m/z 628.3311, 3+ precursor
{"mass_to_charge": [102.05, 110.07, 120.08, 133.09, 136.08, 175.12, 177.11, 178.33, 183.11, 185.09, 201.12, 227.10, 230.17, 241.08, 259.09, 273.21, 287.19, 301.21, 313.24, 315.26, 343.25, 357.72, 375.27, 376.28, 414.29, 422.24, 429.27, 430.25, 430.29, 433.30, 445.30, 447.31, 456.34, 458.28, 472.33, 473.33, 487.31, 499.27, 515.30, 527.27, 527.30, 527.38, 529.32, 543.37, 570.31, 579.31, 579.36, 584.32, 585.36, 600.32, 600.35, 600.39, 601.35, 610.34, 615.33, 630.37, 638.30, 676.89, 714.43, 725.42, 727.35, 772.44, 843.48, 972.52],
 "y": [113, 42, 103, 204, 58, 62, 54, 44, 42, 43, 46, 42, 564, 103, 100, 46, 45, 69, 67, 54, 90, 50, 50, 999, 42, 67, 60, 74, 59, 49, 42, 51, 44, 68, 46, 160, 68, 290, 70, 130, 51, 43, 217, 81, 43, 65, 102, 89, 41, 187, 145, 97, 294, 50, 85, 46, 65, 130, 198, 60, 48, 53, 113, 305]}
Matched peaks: 376.28 is y1+ +K(tmt); 527.27 is y2+ +C(triox); 727.35 is y4+ +AE; 430.29 is b2+ +(tmt)-TV; 487.31 is b3+ +G; 601.35 is b4+ +N; 714.43 is b5+ +I; 843.48 is b6+ +E; 972.52 is b7+ +E; 638.30 is y3-H2O+; 584.32 is b4-NH3+; 102.05 is imm. E; 230.17 is whole tag
First choice: (tmt)-TVGNIEELAAEC(triox)K(tmt), probability 0.90
Modifications: a TMT 6/10/11-plex tag on the N-terminus, trioxidation on C12 and a TMT 6/10/11-plex tag on K13 | Theoretical neutral mass: 1881.9759 Da | Precursor error: -2.4 ppm | Cleavages seen: 9 of 12 | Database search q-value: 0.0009 | Protein: Dehydrogenase/reductase SDR family member 11 (Dhrs11, Q3U0B3) | Residues: 44-56 | Organism: Mus musculus | Observed mass: 1881.971 Da

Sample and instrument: The sample was obtained from Mus musculus. Experimental condition: strain: C57BL/6J; material: quadriceps muscle; extract: TiO2 phosphopeptide enrichment (acetyl-lysine flow-through); sex: male; mixed groups: young, aged, aged + Corylin, pooled reference. Enzymatic digestion was performed using trypsin. Spectra from Orbitrap Fusion Lumos.